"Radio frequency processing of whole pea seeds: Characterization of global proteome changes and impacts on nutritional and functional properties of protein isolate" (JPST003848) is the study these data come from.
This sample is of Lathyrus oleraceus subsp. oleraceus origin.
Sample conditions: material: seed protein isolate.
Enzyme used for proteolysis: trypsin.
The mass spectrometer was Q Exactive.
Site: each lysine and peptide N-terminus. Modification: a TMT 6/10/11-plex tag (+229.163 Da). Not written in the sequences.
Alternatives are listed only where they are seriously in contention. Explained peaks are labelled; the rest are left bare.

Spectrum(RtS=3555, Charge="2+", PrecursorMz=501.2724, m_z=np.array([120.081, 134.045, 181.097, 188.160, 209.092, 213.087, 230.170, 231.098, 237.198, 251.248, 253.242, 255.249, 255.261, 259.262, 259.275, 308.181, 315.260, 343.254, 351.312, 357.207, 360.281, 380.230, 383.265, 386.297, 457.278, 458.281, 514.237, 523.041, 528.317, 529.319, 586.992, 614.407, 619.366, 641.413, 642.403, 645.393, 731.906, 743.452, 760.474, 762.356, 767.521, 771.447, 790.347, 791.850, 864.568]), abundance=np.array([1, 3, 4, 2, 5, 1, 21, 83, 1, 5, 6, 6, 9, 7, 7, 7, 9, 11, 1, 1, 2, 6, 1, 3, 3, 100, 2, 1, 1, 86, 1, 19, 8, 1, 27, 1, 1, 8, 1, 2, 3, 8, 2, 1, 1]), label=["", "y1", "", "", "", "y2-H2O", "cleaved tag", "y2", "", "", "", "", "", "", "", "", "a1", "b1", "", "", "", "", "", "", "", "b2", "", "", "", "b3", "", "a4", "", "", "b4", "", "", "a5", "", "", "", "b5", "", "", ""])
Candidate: LDALEPD
ID confidence: very strong, 98%
Modifications: only the fixed ones | Chemical formula: C41[13C]4H73N8[15N]O16 | Calculated mass: 1000.5280 Da | Precursor mass error: +2.3 ppm | Explained intensity: 78% | Backbone bonds with an ion: 6 of 6 | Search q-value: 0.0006 | Order not fixed by the main ion series: none